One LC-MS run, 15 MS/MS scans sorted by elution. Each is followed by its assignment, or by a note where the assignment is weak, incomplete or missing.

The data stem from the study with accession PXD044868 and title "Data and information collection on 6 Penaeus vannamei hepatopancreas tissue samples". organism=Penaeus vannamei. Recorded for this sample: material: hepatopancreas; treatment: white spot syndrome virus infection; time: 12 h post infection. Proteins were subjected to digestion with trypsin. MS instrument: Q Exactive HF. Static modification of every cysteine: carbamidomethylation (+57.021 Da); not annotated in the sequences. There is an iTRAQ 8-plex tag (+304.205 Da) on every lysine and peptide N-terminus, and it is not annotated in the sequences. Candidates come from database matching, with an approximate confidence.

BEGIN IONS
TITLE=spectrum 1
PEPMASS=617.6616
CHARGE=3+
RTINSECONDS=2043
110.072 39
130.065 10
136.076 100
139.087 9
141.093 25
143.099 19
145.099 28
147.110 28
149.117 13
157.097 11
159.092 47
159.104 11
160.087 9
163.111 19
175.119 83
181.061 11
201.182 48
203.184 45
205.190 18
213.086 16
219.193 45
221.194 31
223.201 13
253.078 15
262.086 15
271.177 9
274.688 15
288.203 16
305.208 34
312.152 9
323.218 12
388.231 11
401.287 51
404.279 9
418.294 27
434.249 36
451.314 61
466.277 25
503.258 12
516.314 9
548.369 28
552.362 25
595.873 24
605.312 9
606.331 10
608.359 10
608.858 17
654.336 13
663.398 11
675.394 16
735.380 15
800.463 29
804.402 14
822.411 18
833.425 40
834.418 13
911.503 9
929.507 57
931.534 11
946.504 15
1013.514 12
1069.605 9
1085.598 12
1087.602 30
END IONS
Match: TEAESWYQTK
Confidence in the match: 0.70
Lower-ranked matches: something unlisted (0.30)
Ions assigned: 136.076 (imm(Y)), 159.092 (imm(W)), 305.208 (intact tag), 451.314 (y1), 552.362 (y2), 606.331 (b3), 663.398 (y3-NH3), 735.380 (b4), 804.402 (b5-H2O), 822.411 (b5)

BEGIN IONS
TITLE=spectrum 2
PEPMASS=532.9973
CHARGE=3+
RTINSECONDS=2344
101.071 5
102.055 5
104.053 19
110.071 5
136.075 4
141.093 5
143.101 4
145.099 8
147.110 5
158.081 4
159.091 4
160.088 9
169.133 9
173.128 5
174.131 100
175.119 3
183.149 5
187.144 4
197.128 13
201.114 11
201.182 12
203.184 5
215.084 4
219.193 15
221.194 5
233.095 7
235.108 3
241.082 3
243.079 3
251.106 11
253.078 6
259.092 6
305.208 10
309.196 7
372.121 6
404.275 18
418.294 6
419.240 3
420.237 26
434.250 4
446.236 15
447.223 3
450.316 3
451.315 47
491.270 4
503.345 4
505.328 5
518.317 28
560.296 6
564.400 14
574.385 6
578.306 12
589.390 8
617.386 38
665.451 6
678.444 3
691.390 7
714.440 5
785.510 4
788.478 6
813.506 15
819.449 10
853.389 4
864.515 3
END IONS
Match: GESLQLTLK
Confidence in the match: 0.99
PTMs: only the fixed ones | Formula: C57[13C]14H125N17[15N]2O21 | Bond coverage: 7 of 8
Ions assigned: 101.071 (imm(Q)), 102.055 (imm(E)), 305.208 (intact tag), 451.315 (y1), 491.270 (b2), 560.296 (b3-H2O), 564.400 (y2), 578.306 (b3), 665.451 (y3), 691.390 (b4), 819.449 (b5)

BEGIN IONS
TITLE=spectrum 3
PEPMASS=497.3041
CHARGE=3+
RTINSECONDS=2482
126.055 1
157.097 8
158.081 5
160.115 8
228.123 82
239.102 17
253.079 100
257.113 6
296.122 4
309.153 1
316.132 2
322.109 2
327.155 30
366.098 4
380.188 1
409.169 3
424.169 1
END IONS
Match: RVLDELTLAR
Confidence in the match: 0.60
Lower-ranked matches: something unlisted (0.40)
Ions assigned: -

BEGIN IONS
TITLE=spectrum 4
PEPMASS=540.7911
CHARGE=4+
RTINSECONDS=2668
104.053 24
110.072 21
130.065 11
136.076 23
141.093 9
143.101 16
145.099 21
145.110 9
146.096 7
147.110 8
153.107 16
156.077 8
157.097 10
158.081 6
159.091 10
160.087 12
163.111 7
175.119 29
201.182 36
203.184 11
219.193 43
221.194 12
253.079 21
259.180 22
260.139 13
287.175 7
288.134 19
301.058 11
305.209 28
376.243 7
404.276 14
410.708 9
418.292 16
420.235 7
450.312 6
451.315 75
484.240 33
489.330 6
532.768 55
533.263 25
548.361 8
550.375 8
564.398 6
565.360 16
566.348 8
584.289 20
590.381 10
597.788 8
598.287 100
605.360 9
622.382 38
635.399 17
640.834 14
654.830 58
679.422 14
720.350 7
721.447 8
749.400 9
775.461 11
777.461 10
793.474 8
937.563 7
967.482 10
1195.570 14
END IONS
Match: DRDEFPMLMVGNK
Confidence in the match: 0.99
PTMs: only the fixed ones | Formula: C80[13C]14H154N24[15N]2O27S2 | Bond coverage: 10 of 12
Ions assigned: 104.053 (imm(M)), 157.097 (int. VG), 288.134 (int. MVG), 305.209 (intact tag), 410.708 (b4^2), 420.235 (b1), 451.315 (y1), 484.240 (b5^2), 532.768 (b6^2), 565.360 (y2), 598.287 (b7^2), 605.360 (y3-NH3), 622.382 (y3), 654.830 (b8^2), 720.350 (b9^2), 721.447 (y4), 967.482 (b5), 1195.570 (b7)

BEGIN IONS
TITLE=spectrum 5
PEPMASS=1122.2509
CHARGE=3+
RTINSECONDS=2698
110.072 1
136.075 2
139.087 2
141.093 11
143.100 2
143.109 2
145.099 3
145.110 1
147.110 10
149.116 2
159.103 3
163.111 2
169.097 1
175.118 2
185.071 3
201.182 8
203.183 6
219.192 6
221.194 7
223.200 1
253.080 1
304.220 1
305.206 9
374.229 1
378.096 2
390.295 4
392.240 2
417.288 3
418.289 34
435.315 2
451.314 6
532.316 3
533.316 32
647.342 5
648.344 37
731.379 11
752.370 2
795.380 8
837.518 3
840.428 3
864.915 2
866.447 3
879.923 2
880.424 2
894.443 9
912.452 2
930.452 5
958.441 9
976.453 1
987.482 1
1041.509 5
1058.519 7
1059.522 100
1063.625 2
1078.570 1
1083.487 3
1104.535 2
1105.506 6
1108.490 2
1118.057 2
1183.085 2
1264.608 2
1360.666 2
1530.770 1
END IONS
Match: SGSSEMAEPVAIRPTSETVMYPAFAK
Confidence in the match: 0.60
Lower-ranked matches: something unlisted (0.40)
Ions assigned: 136.075 (imm(Y)), 392.240 (b1), 451.314 (y1), 752.370 (b5), 837.518 (y5), 1059.522 (b18-NH3^2), 1083.487 (b8), 1183.085 (b20^2), 1264.608 (b21^2), 1530.770 (y11-NH3)

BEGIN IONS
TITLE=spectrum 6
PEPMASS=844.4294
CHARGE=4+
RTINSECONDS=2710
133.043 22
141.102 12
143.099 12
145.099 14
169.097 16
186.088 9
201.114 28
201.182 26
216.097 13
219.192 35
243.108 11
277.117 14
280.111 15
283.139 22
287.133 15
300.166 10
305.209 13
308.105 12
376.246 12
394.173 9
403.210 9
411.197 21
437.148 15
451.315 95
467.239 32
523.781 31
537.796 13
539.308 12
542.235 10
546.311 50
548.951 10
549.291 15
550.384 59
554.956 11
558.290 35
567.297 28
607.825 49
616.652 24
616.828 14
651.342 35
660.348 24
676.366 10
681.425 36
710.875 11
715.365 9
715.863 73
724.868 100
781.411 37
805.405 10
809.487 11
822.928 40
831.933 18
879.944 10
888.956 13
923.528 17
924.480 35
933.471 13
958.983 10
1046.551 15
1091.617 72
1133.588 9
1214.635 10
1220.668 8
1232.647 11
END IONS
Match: AYHEQLSVSEITNACFEPANQMVK
Confidence in the match: 0.99
PTMs: only the fixed ones | Formula: C133[13C]14H232N38[15N]2O46S2 | Bond coverage: 21 of 23
Ions assigned: 133.043 (imm(C(cam))), 141.102 (int. PA-CO), 169.097 (int. PA), 186.088 (int. NA), 216.097 (int. TN), 243.108 (int. NQ), 277.117 (int. FE), 280.111 (int. CF-CO), 283.139 (int. PAN), 287.133 (int. TNA), 305.209 (intact tag), 308.105 (int. CF), 376.246 (b1), 403.210 (b4^2), 411.197 (int. PANQ), 437.148 (int. CFE), 451.315 (y1), 467.239 (b5^2), 523.781 (b6^2), 537.796 (y7-NH3^2), 539.308 (b2), 542.235 (int. PANQM), 546.311 (y7^2), 550.384 (y2), 558.290 (b7-H2O^2), 567.297 (b7^2), 607.825 (b8-H2O^2), 616.828 (b8^2), 651.342 (b9-H2O^2), 660.348 (b9^2), 676.366 (b3), 681.425 (y3), 715.863 (b10-H2O^2), 724.868 (b10^2), 781.411 (b11^2), 805.405 (b4), 809.487 (y4), 822.928 (b12-H2O^2), 831.933 (b12^2), 879.944 (b13-H2O^2), 888.956 (b13^2), 923.528 (y5), 924.480 (b14^2), 933.471 (b5), 1046.551 (b6), 1091.617 (y7), 1133.588 (b7), 1214.635 (b8-H2O), 1220.668 (y8), 1232.647 (b8)

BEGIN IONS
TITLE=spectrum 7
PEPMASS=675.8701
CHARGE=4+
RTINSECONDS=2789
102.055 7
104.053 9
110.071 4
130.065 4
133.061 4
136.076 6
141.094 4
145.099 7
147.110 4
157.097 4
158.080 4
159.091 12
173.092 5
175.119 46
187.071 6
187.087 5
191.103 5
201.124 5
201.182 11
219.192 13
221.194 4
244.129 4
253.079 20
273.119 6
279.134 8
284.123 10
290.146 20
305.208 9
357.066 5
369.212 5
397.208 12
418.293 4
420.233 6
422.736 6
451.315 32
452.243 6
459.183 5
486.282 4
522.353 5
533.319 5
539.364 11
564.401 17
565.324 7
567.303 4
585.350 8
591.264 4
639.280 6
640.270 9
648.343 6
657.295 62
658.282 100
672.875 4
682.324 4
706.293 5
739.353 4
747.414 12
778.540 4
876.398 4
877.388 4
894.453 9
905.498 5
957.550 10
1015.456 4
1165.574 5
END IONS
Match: M[Oxidation]IVDDVGDVTVTNDGATILK
Confidence in the match: 0.90
PTMs: oxidation on M1 | Formula: C102[13C]14H198N28[15N]2O40S | Bond coverage: 7 of 19
Ions assigned: 104.053 (imm(M)), 451.315 (y1), 452.243 (b1), 564.401 (y2), 565.324 (b2), 778.540 (y4), 894.453 (b5), 1165.574 (b8)

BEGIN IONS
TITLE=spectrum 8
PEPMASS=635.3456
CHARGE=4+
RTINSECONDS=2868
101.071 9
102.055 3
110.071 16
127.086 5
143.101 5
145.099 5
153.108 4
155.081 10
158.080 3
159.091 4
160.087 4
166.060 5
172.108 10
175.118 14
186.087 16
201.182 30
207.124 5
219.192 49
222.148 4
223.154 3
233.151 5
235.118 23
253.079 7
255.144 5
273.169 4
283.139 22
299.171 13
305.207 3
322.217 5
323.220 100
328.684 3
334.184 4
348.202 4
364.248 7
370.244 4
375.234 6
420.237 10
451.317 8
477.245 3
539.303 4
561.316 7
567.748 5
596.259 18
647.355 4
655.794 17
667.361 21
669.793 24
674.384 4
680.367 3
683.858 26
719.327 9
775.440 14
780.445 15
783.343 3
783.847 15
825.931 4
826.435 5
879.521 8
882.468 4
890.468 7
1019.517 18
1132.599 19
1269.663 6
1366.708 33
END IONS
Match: TSPGQLANVPHIEDTLWSIR
Confidence in the match: 0.99
PTMs: only the fixed ones | Formula: C106[13C]7H180N31[15N]O34 | Bond coverage: 11 of 19
Ions assigned: 101.071 (imm(Q)), 102.055 (imm(E)), 110.071 (imm(H)), 159.091 (imm(W)), 175.118 (y1), 283.139 (int. PGQ), 299.171 (int. GQL), 334.184 (int. VPH), 348.202 (int. PHI), 375.234 (y3), 477.245 (int. PHIE), 561.316 (y4), 647.355 (b4), 683.858 (y11^2), 825.931 (y14^2), 826.435 (y14^2 iso1), 882.468 (b14^2), 890.468 (y7), 1019.517 (y8), 1132.599 (y9), 1269.663 (y10), 1366.708 (y11)

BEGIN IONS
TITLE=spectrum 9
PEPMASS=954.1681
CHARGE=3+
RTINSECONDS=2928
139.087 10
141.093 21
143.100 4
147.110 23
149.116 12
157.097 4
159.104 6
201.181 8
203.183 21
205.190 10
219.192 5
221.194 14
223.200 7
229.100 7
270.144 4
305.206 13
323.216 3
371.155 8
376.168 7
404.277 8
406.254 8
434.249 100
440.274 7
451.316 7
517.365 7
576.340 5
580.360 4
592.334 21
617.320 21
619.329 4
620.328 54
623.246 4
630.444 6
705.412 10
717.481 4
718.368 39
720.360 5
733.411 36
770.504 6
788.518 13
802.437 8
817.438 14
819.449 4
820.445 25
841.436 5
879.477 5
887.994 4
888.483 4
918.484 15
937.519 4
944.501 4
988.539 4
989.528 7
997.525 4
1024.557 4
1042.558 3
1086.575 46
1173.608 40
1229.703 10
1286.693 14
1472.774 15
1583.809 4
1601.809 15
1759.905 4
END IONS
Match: VIISAPSADAPMFVCGVNM[Oxidation]EK
Confidence in the match: 0.90
PTMs: oxidation on M19 | Formula: C111[13C]14H206N30[15N]2O37S3 | Bond coverage: 10 of 20
Ions assigned: 404.277 (b1), 451.316 (y1), 517.365 (b2), 580.360 (y2), 630.444 (b3), 717.481 (b4), 770.504 (b5-H2O), 788.518 (b5), 841.436 (y4), 997.525 (y6), 1229.703 (b10)

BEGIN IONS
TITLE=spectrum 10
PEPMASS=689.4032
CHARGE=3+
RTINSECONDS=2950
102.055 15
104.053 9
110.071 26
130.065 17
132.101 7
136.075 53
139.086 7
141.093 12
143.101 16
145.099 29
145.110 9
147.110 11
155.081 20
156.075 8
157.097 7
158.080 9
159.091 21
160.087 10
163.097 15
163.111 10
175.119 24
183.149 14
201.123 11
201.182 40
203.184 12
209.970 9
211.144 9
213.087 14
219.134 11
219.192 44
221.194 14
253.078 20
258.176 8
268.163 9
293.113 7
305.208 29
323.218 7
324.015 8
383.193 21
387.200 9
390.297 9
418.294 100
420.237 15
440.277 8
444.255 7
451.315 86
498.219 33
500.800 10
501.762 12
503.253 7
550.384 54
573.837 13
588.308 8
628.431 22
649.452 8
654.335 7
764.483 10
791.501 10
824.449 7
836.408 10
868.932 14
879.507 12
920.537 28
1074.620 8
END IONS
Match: LPIYEPGLDDVVK
Confidence in the match: 0.99
PTMs: only the fixed ones | Formula: C82[13C]14H156N20[15N]2O27 | Bond coverage: 10 of 12
Ions assigned: 102.055 (imm(E)), 136.075 (imm(Y)), 268.163 (int. PGL), 383.193 (int. PGLD), 390.297 (a1), 418.294 (b1), 451.315 (y1), 498.219 (int. PGLDD), 503.253 (int. PIYE), 550.384 (y2), 573.837 (y8^2), 628.431 (b3), 649.452 (y3), 764.483 (y4), 791.501 (b4), 879.507 (y5), 920.537 (b5), 1074.620 (b7)

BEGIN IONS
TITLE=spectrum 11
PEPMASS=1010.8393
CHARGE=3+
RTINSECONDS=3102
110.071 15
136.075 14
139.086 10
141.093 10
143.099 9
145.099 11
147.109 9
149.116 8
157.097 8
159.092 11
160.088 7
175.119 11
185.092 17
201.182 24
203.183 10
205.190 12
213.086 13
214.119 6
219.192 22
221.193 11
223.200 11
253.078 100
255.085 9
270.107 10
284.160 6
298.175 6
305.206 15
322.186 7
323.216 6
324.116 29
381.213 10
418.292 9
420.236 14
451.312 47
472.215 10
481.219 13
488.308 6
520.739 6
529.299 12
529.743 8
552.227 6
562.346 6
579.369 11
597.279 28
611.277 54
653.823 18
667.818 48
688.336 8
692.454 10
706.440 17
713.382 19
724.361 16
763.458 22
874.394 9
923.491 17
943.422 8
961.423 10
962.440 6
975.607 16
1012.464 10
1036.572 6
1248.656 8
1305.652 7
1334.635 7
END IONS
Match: DMHGESPYLIMFGPDICGPGTK
Confidence in the match: 0.99
PTMs: only the fixed ones | Formula: C120[13C]14H208N32[15N]2O39S3 | Bond coverage: 15 of 21
Ions assigned: 110.071 (imm(H)), 136.075 (imm(Y)), 270.107 (int. GPD), 420.236 (b1), 451.312 (y1), 472.215 (b6-H2O^2), 481.219 (b6^2), 520.739 (b7-H2O^2), 529.743 (b7^2), 611.277 (b8^2), 667.818 (b9^2), 688.336 (b3), 706.440 (y4), 724.361 (b10^2), 763.458 (y5), 874.394 (b5), 923.491 (y6), 943.422 (b6-H2O), 961.423 (b6), 1036.572 (y7), 1248.656 (y9), 1305.652 (y10), 1334.635 (b9)

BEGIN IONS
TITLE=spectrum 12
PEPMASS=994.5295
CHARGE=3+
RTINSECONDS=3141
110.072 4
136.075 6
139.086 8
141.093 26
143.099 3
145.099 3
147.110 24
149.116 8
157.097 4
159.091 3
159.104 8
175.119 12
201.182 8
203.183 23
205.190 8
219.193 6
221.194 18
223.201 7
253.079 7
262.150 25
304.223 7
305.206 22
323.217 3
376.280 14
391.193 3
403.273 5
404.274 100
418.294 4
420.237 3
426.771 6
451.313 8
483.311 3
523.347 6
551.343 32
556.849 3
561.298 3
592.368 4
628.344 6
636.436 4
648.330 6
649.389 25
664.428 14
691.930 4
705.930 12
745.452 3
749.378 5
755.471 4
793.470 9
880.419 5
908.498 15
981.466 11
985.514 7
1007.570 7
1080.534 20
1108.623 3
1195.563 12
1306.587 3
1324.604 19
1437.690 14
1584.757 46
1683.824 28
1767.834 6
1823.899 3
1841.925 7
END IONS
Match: KDLFANIVM[Oxidation]SGGTTMYPGIADR
Confidence in the match: 0.55
Lower-ranked matches: KDLFANIVMSGGTTM[Oxidation]YPGIADR (0.35)
Localization is not certain.
Ions assigned (best match): 136.075 (imm(Y)), 175.119 (y1), 426.771 (b2^2), 483.311 (b3^2), 556.849 (b4^2), 592.368 (b5^2), 628.344 (y6), 649.389 (b6^2), 705.930 (b7^2), 755.471 (b8^2)

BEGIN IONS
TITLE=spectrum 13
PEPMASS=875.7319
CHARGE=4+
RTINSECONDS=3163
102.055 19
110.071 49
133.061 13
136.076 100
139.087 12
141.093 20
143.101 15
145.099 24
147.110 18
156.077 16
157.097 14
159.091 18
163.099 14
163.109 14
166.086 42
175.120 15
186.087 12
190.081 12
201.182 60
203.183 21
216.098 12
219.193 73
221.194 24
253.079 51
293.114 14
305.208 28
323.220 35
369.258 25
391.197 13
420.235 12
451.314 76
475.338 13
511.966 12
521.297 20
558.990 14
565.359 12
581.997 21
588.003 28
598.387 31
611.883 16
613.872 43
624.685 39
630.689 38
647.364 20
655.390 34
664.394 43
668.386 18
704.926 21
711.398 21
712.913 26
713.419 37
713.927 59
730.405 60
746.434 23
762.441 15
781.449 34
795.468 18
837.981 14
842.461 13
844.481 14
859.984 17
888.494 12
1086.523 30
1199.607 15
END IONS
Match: KVLSANSDHLSQIEGLLDEEDFK
Confidence in the match: 0.90
PTMs: only the fixed ones | Formula: C133[13C]21H251N38[15N]3O50 | Bond coverage: 8 of 22
Ions assigned: 102.055 (imm(E)), 110.071 (imm(H)), 369.258 (b1^2), 451.314 (y1), 475.338 (b3^2), 598.387 (y2), 713.419 (y3), 842.461 (y4), 1086.523 (y6), 1199.607 (y7)

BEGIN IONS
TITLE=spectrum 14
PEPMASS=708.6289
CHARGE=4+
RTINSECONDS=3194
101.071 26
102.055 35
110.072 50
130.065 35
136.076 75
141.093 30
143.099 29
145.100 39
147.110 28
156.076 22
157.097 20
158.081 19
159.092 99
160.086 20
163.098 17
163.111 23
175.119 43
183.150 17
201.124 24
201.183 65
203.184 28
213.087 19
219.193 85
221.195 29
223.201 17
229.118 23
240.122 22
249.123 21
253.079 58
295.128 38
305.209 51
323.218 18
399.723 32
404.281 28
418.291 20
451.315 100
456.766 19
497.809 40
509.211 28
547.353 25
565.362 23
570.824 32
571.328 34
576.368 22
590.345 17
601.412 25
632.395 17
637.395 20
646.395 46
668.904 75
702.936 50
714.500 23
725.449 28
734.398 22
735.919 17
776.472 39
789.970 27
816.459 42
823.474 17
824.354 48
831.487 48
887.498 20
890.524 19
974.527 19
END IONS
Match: EQKPSIIFIDEVDSLCSSR
Confidence in the match: 0.90
PTMs: only the fixed ones | Formula: C109[13C]14H203N31[15N]2O40S | Bond coverage: 8 of 18
Ions assigned: 101.071 (imm(Q)), 102.055 (imm(E)), 175.119 (y1), 497.809 (b3^2), 509.211 (y4), 637.395 (b6-H2O^2), 646.395 (b6^2), 702.936 (b7^2), 776.472 (b8^2), 824.354 (y7), 890.524 (b10^2)

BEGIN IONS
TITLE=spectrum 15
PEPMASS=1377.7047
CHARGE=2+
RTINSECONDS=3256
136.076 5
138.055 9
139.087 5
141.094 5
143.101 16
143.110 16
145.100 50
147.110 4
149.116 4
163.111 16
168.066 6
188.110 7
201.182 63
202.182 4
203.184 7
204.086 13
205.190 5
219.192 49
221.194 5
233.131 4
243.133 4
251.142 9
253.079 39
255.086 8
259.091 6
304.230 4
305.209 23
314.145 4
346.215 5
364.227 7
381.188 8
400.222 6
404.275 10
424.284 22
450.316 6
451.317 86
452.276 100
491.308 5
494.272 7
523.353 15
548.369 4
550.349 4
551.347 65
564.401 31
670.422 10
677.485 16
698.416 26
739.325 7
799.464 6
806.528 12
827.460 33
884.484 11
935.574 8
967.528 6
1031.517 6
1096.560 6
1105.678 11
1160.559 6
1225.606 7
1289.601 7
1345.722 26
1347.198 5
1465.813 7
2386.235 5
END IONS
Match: FVFEGM[Oxidation]EESGSEGLEELLK
Confidence in the match: 0.99
PTMs: oxidation on M6 | Formula: C108[13C]14H192N26[15N]2O41S | Bond coverage: 14 of 18
Ions assigned: 243.133 (int. LE), 259.091 (int. EE), 424.284 (a1), 451.317 (y1), 452.276 (b1), 523.353 (a2), 551.347 (b2), 564.401 (y2), 670.422 (a3), 677.485 (y3), 698.416 (b3), 799.464 (a4), 806.528 (y4), 827.460 (b4), 884.484 (b5), 935.574 (y5), 1031.517 (b6), 1096.560 (b7-CH4SO), 1105.678 (y7), 1160.559 (b7), 1225.606 (b8-CH4SO), 1289.601 (b8), 1465.813 (y11)